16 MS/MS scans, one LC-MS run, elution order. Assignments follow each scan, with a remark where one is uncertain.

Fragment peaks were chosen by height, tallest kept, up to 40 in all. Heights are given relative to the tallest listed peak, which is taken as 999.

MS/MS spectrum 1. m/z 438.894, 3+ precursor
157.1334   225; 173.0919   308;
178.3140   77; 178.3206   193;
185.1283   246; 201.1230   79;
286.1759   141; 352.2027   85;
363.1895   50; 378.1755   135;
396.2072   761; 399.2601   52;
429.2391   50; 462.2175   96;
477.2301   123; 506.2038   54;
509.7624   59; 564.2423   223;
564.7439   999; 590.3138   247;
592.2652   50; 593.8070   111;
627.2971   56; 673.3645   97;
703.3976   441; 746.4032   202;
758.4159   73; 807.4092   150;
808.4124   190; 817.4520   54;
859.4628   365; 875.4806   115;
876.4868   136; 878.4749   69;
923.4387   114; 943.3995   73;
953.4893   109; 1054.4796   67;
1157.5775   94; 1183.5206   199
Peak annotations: 396.2072 = y12³⁺, 593.8070 = y12²⁺, 953.4893 = c11, 673.3645 = z6, 1157.5775 = c13, 509.7624 = y10²⁺, 363.1895 = z3
Suggested sequence: GAPAGSGQRPGFGR
Assignment confidence: highly likely
Alternatives: -
Further peaks fit a co-eluting peptide: TAILSNEK, 2+, precursor 438.25. Ions: 173.0919 = b2, 286.1759 = b3, 399.2601 = b4, 477.2301 = y4, 590.3138 = y5, 703.3976 = y6

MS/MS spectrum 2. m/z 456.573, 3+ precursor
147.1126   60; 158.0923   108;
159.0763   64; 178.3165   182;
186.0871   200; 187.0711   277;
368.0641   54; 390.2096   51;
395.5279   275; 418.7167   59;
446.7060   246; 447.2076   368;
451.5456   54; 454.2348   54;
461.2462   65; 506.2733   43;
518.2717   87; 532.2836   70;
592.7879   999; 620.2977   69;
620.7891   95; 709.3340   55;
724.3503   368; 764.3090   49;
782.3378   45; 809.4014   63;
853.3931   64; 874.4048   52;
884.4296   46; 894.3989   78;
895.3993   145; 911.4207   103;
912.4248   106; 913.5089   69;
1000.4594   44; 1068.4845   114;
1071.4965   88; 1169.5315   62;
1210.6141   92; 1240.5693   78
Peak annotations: 158.0923 = y1-NH3, 1210.6141 = c12, 532.2836 = y5, 461.2462 = y4, 418.7167 = b8²⁺, 454.2348 = b9²⁺, 390.2096 = y3
Suggested sequence: LHDNTALAAASQR
Assignment confidence: highly likely
Alternatives: -

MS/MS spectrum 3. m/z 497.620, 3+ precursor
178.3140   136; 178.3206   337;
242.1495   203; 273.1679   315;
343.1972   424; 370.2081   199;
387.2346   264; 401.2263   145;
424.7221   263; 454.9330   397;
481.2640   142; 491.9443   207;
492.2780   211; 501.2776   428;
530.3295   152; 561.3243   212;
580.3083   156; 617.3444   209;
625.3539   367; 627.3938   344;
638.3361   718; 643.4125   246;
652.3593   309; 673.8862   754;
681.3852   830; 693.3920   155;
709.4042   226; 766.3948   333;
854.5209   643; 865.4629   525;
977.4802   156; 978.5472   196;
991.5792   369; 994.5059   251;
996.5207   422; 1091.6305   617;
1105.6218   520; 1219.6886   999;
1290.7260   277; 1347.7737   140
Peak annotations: 1219.6886 = c11, 681.3852 = c13²⁺, 673.8862 = z12²⁺, 638.3361 = c6, 854.5209 = z8, 1091.6305 = c10, 865.4629 = c8, 1105.6218 = z10, 501.2776 = c5, 454.9330 = y12³⁺, 991.5792 = z9, 625.3539 = y11²⁺, 627.3938 = z6, 766.3948 = c7, 273.1679 = z3, 1290.7260 = c12, 387.2346 = c4, 424.7221 = b8²⁺, 643.4125 = y6, 709.4042 = z13²⁺, 561.3243 = y10²⁺, 492.2780 = precursor-NH3³⁺ 13C, 617.3444 = z11²⁺, 491.9443 = precursor-NH3³⁺, 242.1495 = b3, 370.2081 = b4, 978.5472 = c9, 530.3295 = y5, 401.2263 = z4, 481.2640 = b9²⁺, 1347.7737 = z12+H
Suggested sequence: GALQNHQVLIQAAK
Assignment confidence: almost certain
Alternatives: -

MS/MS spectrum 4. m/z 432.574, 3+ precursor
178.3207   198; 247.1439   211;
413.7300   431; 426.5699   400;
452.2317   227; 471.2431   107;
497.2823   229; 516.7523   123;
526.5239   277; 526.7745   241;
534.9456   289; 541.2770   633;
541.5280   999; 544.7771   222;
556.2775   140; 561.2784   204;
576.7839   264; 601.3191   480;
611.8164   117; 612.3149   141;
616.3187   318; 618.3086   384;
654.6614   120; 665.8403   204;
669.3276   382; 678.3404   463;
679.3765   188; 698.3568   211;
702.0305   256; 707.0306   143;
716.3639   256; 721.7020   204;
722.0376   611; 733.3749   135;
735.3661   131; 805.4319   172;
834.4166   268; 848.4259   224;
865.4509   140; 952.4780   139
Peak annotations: 426.5699 = precursor-H2O³⁺, 452.2317 = b8-H2O²⁺, 561.2784 = z5
Suggested sequence: QLVQHLDSSLR
Assignment confidence: about even
Alternatives: -

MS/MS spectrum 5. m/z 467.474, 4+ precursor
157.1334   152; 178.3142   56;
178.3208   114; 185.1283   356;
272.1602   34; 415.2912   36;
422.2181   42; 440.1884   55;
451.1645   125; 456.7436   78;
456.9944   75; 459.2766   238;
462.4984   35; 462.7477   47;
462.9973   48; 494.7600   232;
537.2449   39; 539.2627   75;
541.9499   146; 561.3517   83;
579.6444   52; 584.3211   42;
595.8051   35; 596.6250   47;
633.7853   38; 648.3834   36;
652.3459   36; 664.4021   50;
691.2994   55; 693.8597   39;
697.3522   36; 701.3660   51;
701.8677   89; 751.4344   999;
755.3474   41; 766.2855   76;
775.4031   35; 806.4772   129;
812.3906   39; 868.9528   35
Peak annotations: 494.7600 = y8²⁺, 766.2855 = b6, 440.1884 = b7²⁺, 691.2994 = c11²⁺, 422.2181 = c3, 755.3474 = c12²⁺, 537.2449 = c4, 633.7853 = c10²⁺
Suggested sequence: M(+15.99)RTDDMLPIC(+57.02)DKLDK
Assignment confidence: highly likely
Alternatives: -

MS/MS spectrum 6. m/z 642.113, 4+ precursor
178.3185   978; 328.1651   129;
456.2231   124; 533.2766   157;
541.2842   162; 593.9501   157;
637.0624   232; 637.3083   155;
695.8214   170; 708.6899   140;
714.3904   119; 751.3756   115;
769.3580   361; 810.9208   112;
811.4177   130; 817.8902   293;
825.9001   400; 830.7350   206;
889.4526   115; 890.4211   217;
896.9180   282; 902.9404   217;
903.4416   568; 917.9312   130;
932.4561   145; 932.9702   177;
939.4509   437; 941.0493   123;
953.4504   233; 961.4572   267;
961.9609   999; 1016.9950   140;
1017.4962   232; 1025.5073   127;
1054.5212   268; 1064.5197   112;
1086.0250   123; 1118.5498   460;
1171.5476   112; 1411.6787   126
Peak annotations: 961.4572 = b10-NH3
Suggested sequence: YAHLGGANPPIIVIHGNQIEKVPK
Assignment confidence: about even
Alternatives: -

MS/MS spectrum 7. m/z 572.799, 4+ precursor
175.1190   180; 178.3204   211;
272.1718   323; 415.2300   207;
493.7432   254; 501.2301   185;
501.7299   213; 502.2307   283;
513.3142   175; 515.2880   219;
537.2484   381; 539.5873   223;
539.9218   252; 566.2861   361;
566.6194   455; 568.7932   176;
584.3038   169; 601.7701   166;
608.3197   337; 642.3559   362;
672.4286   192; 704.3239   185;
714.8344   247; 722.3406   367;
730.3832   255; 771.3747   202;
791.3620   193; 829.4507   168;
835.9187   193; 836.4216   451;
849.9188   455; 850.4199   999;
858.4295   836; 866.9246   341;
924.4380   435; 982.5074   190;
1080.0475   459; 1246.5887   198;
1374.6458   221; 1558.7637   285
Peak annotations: 1080.0475 = c21²⁺, 924.4380 = c18²⁺, 866.9246 = c17²⁺, 539.9218 = b16³⁺ 13C, 539.5873 = b16³⁺, 672.4286 = y6
Suggested sequence: HATEPGHVSTAM(+15.99)PGNIVDVLVK
Assignment confidence: about even
Alternatives: -

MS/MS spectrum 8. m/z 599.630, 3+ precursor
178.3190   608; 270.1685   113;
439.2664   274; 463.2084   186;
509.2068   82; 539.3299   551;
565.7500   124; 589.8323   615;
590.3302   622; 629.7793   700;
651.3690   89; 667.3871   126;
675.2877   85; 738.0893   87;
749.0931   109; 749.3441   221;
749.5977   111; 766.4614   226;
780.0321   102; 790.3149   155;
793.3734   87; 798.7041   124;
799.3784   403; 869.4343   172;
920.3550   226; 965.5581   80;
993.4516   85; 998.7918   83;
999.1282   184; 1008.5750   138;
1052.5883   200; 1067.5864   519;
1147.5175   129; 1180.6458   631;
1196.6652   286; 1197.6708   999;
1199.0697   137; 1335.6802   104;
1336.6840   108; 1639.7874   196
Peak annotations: 629.7793 = b10²⁺, 539.3299 = y5, 439.2664 = y8²⁺, 920.3550 = b7, 1639.7874 = c14, 463.2084 = c3, 790.3149 = c6, 1008.5750 = z9, 1147.5175 = c9, 667.3871 = y6, 565.7500 = b9²⁺, 270.1685 = y5²⁺, 1336.6840 = z12+H, 1335.6802 = z12, 651.3690 = z6, 675.2877 = c5, 509.2068 = b8²⁺
Suggested sequence: RC(+57.02)EDPDFPLQPPIGR
Assignment confidence: almost certain
Alternatives: -

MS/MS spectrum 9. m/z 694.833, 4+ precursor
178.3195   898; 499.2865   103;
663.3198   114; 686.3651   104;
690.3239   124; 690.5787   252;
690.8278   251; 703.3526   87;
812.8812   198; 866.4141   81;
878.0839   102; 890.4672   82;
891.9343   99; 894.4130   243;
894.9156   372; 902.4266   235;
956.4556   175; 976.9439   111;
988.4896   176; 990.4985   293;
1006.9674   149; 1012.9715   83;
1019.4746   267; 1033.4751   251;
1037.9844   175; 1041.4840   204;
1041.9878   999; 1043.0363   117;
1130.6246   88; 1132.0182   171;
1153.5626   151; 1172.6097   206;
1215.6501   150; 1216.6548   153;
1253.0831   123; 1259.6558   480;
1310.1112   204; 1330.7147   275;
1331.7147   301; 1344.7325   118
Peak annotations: 894.9156 = z15²⁺ 13C, 990.4985 = c9, 690.5787 = precursor-NH3⁴⁺, 690.8278 = precursor-NH3⁴⁺ 13C, 894.4130 = z15²⁺, 902.4266 = y15²⁺, 1310.1112 = c23²⁺, 812.8812 = z14²⁺, 956.4556 = c17²⁺, 1037.9844 = c18²⁺, 1132.0182 = c20²⁺, 1153.5626 = c10, 1006.9674 = z17²⁺, 690.3239 = precursor-H2O⁴⁺, 663.3198 = y11²⁺, 878.0839 = z23³⁺, 891.9343 = c16²⁺, 703.3526 = z6, 866.4141 = z7
Suggested sequence: QQSISGFQPYVESKGEEYMGKPMR
Assignment confidence: highly likely
Alternatives: -

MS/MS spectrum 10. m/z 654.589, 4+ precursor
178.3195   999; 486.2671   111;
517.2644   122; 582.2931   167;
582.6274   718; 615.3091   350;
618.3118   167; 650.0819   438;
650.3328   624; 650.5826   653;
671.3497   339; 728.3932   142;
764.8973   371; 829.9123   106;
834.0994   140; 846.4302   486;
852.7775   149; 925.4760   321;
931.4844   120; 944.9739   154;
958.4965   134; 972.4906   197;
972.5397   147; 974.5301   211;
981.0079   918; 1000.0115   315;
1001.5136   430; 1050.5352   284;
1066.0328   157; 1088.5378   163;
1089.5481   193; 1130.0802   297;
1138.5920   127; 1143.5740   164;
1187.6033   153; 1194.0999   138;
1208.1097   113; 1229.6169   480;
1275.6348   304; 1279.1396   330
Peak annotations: 650.5826 = precursor-NH3⁴⁺ 13C, 650.3328 = precursor-NH3⁴⁺, 846.4302 = c13²⁺, 1229.6169 = c20²⁺, 650.0819 = precursor-H2O⁴⁺, 1001.5136 = z16²⁺, 764.8973 = c12²⁺, 615.3091 = c5, 671.3497 = z11²⁺, 925.4760 = z8, 1000.0115 = c16²⁺, 1275.6348 = c10, 1130.0802 = z18²⁺, 1050.5352 = c17²⁺, 974.5301 = c8, 1089.5481 = c9, 618.3118 = z5, 1143.5740 = c18²⁺, 1088.5378 = z9, 1066.0328 = z17²⁺, 944.9739 = z15²⁺, 728.3932 = c6, 1194.0999 = c19²⁺, 517.2644 = z4, 931.4844 = c15²⁺, 486.2671 = c4, 829.9123 = y13²⁺
Suggested sequence: EPNKELFVDWRPYLGHTWTAR
Assignment confidence: highly likely
Alternatives: -

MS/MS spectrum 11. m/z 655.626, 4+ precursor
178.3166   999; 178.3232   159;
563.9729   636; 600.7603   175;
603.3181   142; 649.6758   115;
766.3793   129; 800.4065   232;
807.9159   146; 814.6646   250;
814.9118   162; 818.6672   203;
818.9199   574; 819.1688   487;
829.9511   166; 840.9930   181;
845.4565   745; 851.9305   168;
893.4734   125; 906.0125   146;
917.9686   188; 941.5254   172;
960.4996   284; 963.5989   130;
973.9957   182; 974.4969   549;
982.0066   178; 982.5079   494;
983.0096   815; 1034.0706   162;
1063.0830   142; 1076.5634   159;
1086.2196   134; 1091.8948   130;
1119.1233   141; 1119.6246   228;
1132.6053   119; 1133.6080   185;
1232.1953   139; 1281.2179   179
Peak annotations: 1119.6246 = c19²⁺ 13C, 840.9930 = c14²⁺, 941.5254 = z8+H, 1034.0706 = c17²⁺, 603.3181 = z10²⁺, 1119.1233 = c19²⁺, 963.5989 = c8, 893.4734 = z15²⁺, 1132.6053 = z19²⁺
Suggested sequence: LLILDLHQEPLLHQEAWGLKPR
Assignment confidence: more likely than not
Alternatives: LLLLDLHQEPLLHQEAWGLKPR (less likely)

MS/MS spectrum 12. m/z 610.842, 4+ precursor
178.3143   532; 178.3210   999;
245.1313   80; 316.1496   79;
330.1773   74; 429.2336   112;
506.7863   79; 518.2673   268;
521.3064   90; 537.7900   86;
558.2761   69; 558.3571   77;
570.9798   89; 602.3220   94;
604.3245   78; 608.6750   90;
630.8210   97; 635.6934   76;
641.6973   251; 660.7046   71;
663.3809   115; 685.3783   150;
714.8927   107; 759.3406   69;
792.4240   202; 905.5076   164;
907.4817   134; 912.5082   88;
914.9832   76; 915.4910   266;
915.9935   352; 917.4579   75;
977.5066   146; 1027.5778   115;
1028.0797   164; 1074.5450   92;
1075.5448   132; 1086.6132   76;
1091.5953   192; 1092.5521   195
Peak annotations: 518.2673 = y5, 1091.5953 = c22²⁺, 1028.0797 = c21²⁺ 13C, 1027.5778 = c21²⁺, 714.8927 = y14²⁺, 602.3220 = z6+H, 912.5082 = b18²⁺, 506.7863 = b10²⁺, 558.3571 = c5, 1086.6132 = c11
Suggested sequence: IALKDSGIDVGSINDVILVGGQTR
Assignment confidence: highly likely
Alternatives: -
Further peaks fit a co-eluting peptide: DSILEAAFGGIK, 2+, precursor 610.83. Ions: 316.1496 = b3, 429.2336 = b4, 521.3064 = y5, 558.2761 = b5, 663.3809 = y7, 792.4240 = y8, 905.5076 = y9, 1074.5450 = b11

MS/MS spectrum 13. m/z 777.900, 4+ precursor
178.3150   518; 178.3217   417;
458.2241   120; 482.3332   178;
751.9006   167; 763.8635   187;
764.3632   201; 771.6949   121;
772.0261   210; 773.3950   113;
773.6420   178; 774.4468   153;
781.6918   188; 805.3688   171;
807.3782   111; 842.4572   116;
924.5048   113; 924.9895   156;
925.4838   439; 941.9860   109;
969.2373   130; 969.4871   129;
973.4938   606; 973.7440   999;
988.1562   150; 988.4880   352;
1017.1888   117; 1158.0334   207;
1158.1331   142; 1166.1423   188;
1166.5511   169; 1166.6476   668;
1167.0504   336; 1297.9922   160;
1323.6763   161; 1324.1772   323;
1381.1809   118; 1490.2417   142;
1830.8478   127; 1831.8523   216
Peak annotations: 988.4880 = z18²⁺, 1324.1772 = c25²⁺ 13C, 773.6420 = precursor-NH3⁴⁺, 751.9006 = c15²⁺, 1323.6763 = c25²⁺, 1490.2417 = c28²⁺, 969.4871 = z27³⁺, 1381.1809 = c26²⁺, 842.4572 = b17²⁺, 924.5048 = c18²⁺, 773.3950 = precursor-H2O⁴⁺
Suggested sequence: VSAVAPEHQVVEAPAVVFQDQQDLADAFK
Assignment confidence: highly likely
Alternatives: -

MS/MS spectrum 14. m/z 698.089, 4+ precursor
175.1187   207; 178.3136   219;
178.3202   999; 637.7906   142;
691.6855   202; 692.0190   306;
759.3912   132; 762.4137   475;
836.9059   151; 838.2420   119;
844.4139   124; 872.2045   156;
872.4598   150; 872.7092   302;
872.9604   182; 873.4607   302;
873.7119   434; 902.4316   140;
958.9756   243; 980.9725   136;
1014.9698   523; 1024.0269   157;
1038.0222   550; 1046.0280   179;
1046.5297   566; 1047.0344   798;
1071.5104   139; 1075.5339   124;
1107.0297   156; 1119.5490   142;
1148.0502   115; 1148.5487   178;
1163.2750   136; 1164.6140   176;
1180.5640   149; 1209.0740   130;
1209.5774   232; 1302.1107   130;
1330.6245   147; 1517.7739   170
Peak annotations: 1014.9698 = z17²⁺, 762.4137 = c8, 1209.5774 = z21²⁺ 13C, 1517.7739 = c14, 1107.0297 = z19²⁺, 1180.5640 = z20²⁺, 1330.6245 = c24²⁺, 1119.5490 = c11, 1071.5104 = z18²⁺, 980.9725 = c18²⁺, 759.3912 = c14²⁺, 1302.1107 = c23²⁺, 1209.0740 = z21²⁺, 844.4139 = y14²⁺
Suggested sequence: LGDAGFALEPMRIEDVDNFWATHGK
Assignment confidence: highly likely
Alternatives: -

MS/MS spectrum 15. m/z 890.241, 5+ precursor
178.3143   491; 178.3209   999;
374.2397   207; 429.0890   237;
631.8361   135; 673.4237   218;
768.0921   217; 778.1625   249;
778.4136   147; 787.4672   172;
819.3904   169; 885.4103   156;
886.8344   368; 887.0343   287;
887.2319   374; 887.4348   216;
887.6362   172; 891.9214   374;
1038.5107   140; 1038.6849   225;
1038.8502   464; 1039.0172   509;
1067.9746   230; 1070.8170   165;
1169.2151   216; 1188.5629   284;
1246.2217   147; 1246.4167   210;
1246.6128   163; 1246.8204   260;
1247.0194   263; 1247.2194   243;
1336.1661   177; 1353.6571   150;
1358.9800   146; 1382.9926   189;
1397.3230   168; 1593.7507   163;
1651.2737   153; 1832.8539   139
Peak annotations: 887.2319 = precursor-NH3⁵⁺ 13C2, 891.9214 = y15²⁺, 886.8344 = precursor-NH3⁵⁺, 887.0343 = precursor-NH3⁵⁺ 13C, 673.4237 = c6, 887.4348 = precursor-NH3⁵⁺ 13C3, 374.2397 = c3, 787.4672 = c7, 819.3904 = z14²⁺, 1397.3230 = z38³⁺, 1593.7507 = c29²⁺, 1358.9800 = z37³⁺, 631.8361 = z11²⁺
Suggested sequence: KLDVLSNEILLEANEWGGHLAGM(+15.99)ASEEMDNAYQIPGKYPK
Assignment confidence: less likely
Alternatives: KLDVISNEILLEANEWGGHLAGM(+15.99)ASEEMDNAYQIPGKYPK (less likely); KLDVLSNEILLEANEWGGHLAGMASEEM(+15.99)DNAYQIPGKYPK (less likely)

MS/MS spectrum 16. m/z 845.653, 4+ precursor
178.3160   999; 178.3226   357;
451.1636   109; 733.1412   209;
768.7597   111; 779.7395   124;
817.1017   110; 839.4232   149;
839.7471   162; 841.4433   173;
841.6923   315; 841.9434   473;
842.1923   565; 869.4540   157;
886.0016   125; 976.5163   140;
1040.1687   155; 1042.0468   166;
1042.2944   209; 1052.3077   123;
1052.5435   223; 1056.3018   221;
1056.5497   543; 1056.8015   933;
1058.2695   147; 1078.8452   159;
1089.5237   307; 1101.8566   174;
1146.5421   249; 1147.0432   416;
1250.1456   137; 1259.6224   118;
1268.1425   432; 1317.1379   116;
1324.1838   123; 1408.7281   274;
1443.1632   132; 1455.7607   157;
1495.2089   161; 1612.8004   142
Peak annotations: 1147.0432 = z19²⁺ 13C, 1089.5237 = c9, 1146.5421 = z19²⁺, 1495.2089 = z25²⁺, 1040.1687 = z26³⁺, 1443.1632 = c24²⁺, 1317.1379 = z22²⁺
Suggested sequence: MNELQDLLDNNERWADAIKQEDPEFFAK
Assignment confidence: about even
Alternatives: -

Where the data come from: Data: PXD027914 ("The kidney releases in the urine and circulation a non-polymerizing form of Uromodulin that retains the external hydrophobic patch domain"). The study asks whether a non-polymerizing form of uromodulin that keeps the external hydrophobic patch (THP+EHP) exists in urine and serum. Uromodulin was immunoprecipitated from human urine (after removing polymerizing THP) or from serum and digested with trypsin or chymotrypsin to map its C terminus by LC-MS/MS with different fragmentation modes. The sample: organism: Homo sapiens; method: Orbitrap Fusion Lumos, trypsin digest, EThcD. Digestion protease: trypsin. Ion dissociation was performed by EThcD.